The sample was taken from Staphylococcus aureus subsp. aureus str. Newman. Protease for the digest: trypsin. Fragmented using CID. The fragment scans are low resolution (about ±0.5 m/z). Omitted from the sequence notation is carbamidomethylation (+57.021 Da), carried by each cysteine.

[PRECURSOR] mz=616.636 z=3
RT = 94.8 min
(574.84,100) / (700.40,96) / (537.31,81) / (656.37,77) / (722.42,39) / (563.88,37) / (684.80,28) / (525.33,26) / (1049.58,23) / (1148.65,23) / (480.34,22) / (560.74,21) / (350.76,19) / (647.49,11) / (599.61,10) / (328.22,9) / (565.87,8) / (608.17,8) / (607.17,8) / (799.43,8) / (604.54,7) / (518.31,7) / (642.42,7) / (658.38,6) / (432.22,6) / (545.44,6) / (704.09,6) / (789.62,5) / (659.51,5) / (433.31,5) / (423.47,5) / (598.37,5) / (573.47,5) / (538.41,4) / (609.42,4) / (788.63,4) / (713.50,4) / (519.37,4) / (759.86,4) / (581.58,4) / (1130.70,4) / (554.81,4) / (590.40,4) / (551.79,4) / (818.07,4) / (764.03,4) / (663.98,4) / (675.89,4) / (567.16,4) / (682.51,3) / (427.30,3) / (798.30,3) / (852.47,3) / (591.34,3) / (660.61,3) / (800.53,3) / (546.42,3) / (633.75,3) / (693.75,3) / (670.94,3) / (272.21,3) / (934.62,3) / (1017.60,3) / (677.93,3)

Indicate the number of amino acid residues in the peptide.
It has 17 residues.

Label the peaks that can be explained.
{"574.84": "b11²⁺", "700.40": "y6", "537.31": "y5", "656.37": "b12²⁺", "722.42": "b7", "563.88": "y10²⁺", "684.80": "b13²⁺", "525.33": "b10²⁺", "1049.58": "b10", "1148.65": "b11", "480.34": "y4", "350.76": "y6²⁺", "647.49": "b12-H2O²⁺", "565.87": "b11-H2O²⁺", "799.43": "y7", "538.41": "y5 M+1", "609.42": "b6", "713.50": "b14²⁺", "764.03": "b15²⁺", "852.47": "y15²⁺", "800.53": "y7 M+1", "934.62": "b9"}

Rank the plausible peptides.
SGDHVILPDDVYGGTFR [99%]

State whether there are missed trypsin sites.
No missed cleavages.